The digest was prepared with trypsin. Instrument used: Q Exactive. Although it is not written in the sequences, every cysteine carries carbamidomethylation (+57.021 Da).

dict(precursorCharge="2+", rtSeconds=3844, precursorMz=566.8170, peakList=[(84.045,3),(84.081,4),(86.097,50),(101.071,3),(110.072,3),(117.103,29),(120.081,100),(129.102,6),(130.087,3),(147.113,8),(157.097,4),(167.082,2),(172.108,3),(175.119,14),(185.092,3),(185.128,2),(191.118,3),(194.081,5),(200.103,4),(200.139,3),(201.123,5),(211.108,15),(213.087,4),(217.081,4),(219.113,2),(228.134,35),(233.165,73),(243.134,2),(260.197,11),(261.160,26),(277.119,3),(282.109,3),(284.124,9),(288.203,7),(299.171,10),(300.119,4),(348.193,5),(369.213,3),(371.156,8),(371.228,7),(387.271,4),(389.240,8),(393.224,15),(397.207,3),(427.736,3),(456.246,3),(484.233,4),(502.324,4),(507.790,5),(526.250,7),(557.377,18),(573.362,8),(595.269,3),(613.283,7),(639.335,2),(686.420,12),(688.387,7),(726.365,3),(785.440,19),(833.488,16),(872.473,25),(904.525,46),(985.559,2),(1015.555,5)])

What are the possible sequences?
FLSPDAIELK 99%

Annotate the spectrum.
- immonium F, 120.081
- a2, 233.165
- immonium L/I, 86.097
- b2, 261.160
- y8, 872.473
- y7, 785.440
- y7++, 393.224
- y2, 260.197
- int. PDA, 284.124
- int. SPDA, 371.156
- y3, 389.240
- y5, 573.362
- y1, 147.113
- int. PDAIE, 526.250
- y3-H2O, 371.228
- y6, 688.387
- y1-H2O, 129.102
- int. LS, 201.123
- b3, 348.193
- int. SP-CO, 157.097
- int. PD, 213.087
- immonium K-NH3, 84.081
- y4, 502.324
- int. SPD, 300.119
- y1-NH3, 130.087
- int. PDAI, 397.207
- int. SP, 185.092
- int. SPD-H2O, 282.109
- immonium E-H2O, 84.045
- y8-H2O++, 427.736
- int. PDAIEL, 639.335
- int. SP-H2O, 167.082
- y9, 985.559
- int. IE, 243.134
- int. AI, 185.128
Probably mixed in: VQAFEGIVIR, charge 2, m/z 566.33; its peaks: y1 175.119, b2 228.134, y2 288.203, b3 299.171, y3 387.271, y5 557.377, y6 686.420, y7 833.488, y8 904.525